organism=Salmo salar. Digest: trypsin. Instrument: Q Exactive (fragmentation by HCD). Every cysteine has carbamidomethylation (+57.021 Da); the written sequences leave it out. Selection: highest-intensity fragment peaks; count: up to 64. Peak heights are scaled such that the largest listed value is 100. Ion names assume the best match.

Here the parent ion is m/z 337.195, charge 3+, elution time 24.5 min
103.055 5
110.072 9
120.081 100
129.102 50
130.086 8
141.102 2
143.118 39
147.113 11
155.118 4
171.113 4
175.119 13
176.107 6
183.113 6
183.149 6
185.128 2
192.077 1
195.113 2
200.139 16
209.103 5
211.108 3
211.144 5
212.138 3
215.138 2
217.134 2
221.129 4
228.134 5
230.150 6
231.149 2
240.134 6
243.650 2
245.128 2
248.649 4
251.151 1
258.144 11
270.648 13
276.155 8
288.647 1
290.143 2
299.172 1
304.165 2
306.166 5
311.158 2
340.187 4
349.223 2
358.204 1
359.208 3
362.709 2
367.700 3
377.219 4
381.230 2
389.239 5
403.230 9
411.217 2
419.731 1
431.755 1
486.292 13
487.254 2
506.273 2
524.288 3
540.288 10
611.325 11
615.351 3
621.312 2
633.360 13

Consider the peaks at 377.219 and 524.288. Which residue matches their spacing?
The residue mass of phenylalanine (F) is 147.068, which matches the gap of 147.069.

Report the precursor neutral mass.
1008.563 Da, obtained as 3 × (m/z − 1.00728).

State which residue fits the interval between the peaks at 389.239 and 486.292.
gap=97.053; residue=proline (P); residue mass=97.053

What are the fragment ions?
- y1+ +K, 147.113
- y2+ +E, 276.155
- y3+ +L, 389.239
- y4+ +P, 486.292
- y4++, 243.650
- y5+ +F, 633.360
- y6++ +K, 381.230
- y7++ +T, 431.755
- b3+ +FTK, 377.219
- b4+ +F, 524.288
- y1-H2O+, 129.102
- y1-NH3+, 130.086
- y2-H2O+, 258.144
- y5-H2O+, 615.351
- b3-H2O+, 359.208
- b4-H2O+, 506.273
- a2+, 221.129
- a3+, 349.223
- internal PL-CO, 183.149
- internal PL, 211.144
- internal TK-H2O, 212.138
- internal FP-CO, 217.134
- internal TK, 230.150
- internal FP, 245.128
- internal PLE, 340.187
- internal FPLE, 487.254
- immonium F, 120.081

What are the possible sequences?
FTKFPLEK, probability 0.99

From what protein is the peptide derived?
EGF-like domain-containing protein (LOC106606371, A0A1S3S0Q1), residues 334 to 341.